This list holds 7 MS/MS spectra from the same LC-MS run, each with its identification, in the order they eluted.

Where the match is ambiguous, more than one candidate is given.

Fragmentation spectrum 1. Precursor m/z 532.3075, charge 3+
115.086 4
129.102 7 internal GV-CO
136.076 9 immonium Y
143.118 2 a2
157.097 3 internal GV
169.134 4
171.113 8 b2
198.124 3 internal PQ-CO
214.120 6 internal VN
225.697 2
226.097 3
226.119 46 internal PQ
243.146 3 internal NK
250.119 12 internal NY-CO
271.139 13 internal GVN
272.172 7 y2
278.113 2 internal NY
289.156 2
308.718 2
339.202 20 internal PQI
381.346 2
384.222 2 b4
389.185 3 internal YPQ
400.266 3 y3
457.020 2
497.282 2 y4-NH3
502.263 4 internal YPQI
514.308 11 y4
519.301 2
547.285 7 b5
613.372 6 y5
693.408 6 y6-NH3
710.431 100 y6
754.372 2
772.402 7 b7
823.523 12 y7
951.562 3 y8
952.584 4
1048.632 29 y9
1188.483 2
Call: LGVNYPQIPVNKPR
How sure: 0.99
Mods: none; Explained intensity: 92%

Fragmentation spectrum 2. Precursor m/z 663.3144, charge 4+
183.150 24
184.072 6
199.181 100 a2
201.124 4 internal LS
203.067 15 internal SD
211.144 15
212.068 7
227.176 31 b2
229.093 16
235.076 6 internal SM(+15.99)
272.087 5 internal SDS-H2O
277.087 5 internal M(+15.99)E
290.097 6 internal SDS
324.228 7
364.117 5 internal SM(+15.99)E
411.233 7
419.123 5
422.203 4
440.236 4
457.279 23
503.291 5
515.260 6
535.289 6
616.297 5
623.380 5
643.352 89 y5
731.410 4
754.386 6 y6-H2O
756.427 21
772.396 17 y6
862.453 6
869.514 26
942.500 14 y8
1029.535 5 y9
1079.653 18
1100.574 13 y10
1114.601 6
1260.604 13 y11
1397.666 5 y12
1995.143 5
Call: LLSDSM(+15.99)ESFNIHC(+57.02)ASGIEPNREK
How sure: 0.90
Mods: oxidation on M6 and carbamidomethylation on C13; Explained intensity: 60%
Probable second peptide in the scan: IPIHMIDTINR, 2+, precursor 661.87. Ions: b2 at 211.144; b3 at 324.228; y4 at 503.291; y6 at 731.410; y7 at 862.453

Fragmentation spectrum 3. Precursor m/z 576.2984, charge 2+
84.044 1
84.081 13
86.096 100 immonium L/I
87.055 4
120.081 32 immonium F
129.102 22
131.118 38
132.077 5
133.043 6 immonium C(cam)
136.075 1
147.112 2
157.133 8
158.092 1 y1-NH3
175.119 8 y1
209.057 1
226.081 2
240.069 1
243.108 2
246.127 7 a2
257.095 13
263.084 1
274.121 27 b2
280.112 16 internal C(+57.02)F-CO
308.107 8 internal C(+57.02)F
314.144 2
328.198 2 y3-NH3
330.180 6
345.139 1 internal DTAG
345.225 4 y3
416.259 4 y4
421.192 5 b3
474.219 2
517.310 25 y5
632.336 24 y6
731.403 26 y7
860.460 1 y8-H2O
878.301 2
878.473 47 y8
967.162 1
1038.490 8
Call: IC(+57.02)FVDTAGIR
How sure: 0.99
Mods: carbamidomethylation on C2; Explained intensity: 72%

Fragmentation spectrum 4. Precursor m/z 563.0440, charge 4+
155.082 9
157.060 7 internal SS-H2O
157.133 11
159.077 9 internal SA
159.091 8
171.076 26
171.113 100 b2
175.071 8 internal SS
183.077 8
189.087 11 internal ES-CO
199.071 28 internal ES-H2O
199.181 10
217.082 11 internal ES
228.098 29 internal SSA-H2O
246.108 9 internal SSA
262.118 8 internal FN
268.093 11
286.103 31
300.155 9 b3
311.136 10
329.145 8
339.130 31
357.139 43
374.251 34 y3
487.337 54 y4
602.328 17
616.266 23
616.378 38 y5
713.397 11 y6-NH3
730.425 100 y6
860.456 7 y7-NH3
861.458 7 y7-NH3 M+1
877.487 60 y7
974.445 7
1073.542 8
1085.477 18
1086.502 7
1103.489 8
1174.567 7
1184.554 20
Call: GIESSALSERENVFNEIARK
How sure: 0.90
Mods: none; Explained intensity: 62%

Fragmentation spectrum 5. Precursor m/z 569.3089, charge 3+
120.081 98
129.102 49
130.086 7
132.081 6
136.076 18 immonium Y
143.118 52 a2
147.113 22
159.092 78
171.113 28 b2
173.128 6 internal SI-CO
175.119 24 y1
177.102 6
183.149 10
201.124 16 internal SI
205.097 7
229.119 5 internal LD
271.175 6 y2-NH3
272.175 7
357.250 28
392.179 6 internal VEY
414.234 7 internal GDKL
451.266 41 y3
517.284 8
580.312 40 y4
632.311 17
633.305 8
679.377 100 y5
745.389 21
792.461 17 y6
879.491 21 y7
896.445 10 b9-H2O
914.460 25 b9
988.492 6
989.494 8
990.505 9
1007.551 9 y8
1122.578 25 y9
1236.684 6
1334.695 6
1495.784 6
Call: VAGDKLDQSIVEYIR
How sure: 0.99
Mods: none; Explained intensity: 53%
Probable second peptide in the scan: FGWIDC(+57.02)PIK, 2+, precursor 568.28. Ions: y1 at 147.113; b2 at 205.097; y3 at 357.250; y4 at 517.284; y5 at 632.311; y6 at 745.389; y8 at 988.492

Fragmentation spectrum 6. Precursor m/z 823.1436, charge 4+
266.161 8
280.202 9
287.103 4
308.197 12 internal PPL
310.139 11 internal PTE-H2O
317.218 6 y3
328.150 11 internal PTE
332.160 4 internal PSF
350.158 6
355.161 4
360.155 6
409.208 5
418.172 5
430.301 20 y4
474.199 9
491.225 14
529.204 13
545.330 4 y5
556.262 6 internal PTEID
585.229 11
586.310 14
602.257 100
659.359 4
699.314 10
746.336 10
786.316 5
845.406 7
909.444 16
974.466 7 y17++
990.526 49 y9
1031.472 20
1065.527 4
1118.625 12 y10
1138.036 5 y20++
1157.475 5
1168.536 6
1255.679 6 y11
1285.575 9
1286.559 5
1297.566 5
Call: (+42.01)-M(+15.99)EFNQPPLPTEIDDDAYHKPSFNDLGLK
How sure: 0.90
Mods: acetylation on the N-terminus and oxidation on M1; Explained intensity: 33%

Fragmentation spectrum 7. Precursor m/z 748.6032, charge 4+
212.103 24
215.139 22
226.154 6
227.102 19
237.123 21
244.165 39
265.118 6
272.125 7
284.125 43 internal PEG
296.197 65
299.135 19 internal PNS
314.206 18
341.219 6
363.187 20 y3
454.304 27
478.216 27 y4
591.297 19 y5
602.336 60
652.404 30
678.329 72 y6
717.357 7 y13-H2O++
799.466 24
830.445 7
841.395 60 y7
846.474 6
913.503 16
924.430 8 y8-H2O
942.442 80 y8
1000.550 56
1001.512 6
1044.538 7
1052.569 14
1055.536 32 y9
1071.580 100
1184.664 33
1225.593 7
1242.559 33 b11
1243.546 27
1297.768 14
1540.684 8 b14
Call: SLQNMTHSTQNPNSPEGLLTYSLDTDK
How sure: 0.90
Mods: none; Explained intensity: 39%
Probable second peptide in the scan: VTLIASNFPTPLPK, 2+, precursor 749.44. Ions: y2 at 244.165; b3 at 314.206; y4 at 454.304; y6 at 652.404; b8 at 846.474; y9 at 1000.550; y10 at 1071.580; y11 at 1184.664

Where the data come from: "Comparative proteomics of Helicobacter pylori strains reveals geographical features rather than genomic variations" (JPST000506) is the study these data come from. Sample conditions: organism: Helicobacter pylori. The digesting enzyme was trypsin.